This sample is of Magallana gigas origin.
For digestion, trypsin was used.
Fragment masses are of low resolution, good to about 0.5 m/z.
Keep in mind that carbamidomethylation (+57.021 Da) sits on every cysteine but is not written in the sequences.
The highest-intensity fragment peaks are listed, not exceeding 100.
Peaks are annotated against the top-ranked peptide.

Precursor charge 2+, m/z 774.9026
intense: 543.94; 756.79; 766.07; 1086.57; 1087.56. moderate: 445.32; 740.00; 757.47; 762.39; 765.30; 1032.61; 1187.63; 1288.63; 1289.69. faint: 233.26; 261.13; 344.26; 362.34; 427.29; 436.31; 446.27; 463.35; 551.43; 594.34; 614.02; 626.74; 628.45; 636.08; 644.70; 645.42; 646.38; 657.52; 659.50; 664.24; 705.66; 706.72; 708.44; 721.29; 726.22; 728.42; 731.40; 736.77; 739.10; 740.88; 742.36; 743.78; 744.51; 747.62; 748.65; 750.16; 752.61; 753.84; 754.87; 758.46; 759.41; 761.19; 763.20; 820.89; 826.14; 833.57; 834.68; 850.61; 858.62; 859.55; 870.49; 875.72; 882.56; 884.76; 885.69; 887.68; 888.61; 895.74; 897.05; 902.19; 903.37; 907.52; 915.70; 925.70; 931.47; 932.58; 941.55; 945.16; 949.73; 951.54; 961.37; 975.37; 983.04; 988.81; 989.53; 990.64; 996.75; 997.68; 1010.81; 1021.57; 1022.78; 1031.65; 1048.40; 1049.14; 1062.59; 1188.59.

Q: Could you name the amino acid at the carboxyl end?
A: K = lysine.

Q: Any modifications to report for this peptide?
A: Negative.

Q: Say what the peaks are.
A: 436.31 is y4; 989.53 is y9; 1086.57 is y10; 543.94 is y10++; 1187.63 is y11; 1288.63 is y12; 362.34 is b3; 463.35 is b4; 657.52 is b6; 762.39 is y7-NH3; 344.26 is b3-H2O; 445.32 is b4-H2O; 233.26 is a2; 766.07 is precursor-H2O++; 446.27 is b4-H2O iso1; 763.20 is y7-NH3 iso1; 990.64 is y9 iso1; 1087.56 is y10 iso1; 1188.59 is y11 iso1; 1289.69 is y12 iso1

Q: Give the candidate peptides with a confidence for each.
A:
1) FITTPPIDLDASMK (99%)

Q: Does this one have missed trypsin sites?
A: No missed sites.

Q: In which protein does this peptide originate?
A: 39S ribosomal protein L9, mitochondrial (CGI_10012755, K1P3R7), residues 169 to 182.